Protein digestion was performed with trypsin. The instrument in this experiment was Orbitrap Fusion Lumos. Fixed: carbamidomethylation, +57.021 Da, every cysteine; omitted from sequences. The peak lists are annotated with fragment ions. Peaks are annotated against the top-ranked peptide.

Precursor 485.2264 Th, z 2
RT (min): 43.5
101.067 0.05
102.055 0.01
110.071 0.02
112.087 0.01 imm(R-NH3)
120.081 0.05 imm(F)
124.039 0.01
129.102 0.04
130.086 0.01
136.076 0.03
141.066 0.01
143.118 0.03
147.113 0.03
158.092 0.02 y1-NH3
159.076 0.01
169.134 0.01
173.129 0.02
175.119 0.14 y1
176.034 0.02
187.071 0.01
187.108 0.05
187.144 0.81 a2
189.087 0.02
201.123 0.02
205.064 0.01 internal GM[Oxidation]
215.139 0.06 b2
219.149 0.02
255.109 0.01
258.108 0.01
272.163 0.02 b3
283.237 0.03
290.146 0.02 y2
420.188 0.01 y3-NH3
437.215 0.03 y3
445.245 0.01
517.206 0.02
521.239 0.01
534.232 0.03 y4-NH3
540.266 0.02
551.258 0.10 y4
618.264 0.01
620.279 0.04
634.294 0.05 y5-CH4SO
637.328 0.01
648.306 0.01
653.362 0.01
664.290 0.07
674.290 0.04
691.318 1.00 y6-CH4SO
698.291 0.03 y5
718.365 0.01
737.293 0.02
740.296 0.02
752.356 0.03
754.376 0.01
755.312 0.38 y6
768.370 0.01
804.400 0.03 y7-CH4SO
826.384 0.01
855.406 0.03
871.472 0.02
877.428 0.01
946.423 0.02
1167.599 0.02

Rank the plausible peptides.
TIGM[Oxidation]NFDR, 99%

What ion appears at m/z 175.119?
The peak at m/z 175.119 belongs to y1, i.e. the last residue (R), charge 1+.

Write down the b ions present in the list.
b2 and b3.